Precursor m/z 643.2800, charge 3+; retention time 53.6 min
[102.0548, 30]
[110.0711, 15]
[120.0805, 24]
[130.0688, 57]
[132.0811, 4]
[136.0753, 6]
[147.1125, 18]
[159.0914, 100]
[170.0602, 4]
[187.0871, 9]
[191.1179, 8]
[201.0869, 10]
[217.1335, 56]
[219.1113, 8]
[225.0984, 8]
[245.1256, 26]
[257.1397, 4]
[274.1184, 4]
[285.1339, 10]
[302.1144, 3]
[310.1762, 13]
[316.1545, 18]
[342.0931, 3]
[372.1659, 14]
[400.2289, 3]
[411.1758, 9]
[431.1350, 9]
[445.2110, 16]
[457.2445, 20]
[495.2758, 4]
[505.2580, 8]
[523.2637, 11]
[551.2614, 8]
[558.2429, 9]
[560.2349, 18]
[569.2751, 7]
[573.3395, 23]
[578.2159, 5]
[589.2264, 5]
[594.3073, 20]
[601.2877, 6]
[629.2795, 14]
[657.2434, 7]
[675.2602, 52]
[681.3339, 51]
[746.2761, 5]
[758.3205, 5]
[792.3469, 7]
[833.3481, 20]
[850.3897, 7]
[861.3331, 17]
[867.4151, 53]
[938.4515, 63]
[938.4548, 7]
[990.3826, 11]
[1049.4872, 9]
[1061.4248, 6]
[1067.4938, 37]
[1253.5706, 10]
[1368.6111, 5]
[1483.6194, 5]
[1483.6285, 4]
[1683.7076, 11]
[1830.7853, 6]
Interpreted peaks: {"147.1125": "y1", "310.1762": "y2", "457.2445": "y3", "594.3073": "y4", "681.3339": "y5", "867.4151": "y6", "938.4515": "y7", "1067.4938": "y8", "1253.5706": "y9", "1368.6111": "y10", "1483.6285": "y11", "1683.7076": "y13", "1830.7853": "y14", "245.1256": "b2", "445.2110": "b4", "560.2349": "b5", "675.2602": "b6", "861.3331": "b7", "990.3826": "b8", "1061.4248": "b9", "850.3897": "y6-NH3", "1049.4872": "y8-H2O", "833.3481": "y13-H2O^2", "657.2434": "b6-H2O", "217.1335": "a2", "191.1179": "internal FA-CO", "201.0869": "internal AE", "219.1113": "internal FA", "225.0984": "internal SH", "257.1397": "internal HF-CO", "274.1184": "internal WS", "285.1339": "internal HF", "302.1144": "internal DW", "372.1659": "internal SHF", "411.1758": "internal WSH", "558.2429": "internal WSHF", "102.0548": "E immonium", "110.0711": "H immonium", "120.0805": "F immonium", "136.0753": "Y immonium", "159.0914": "W immonium"}
Possible peptides:
#1 PFAEDDWEAWSHFYK, probability 0.99
Modifications: none | Elemental formula: C93H114N20O26 | Calculated mass: 1926.8213 Da | Share of listed intensity explained: 78% | Backbone bonds with an ion: 13 of 14 | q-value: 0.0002 | Precursor neutral mass: 1926.818 Da

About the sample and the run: The digesting enzyme was trypsin.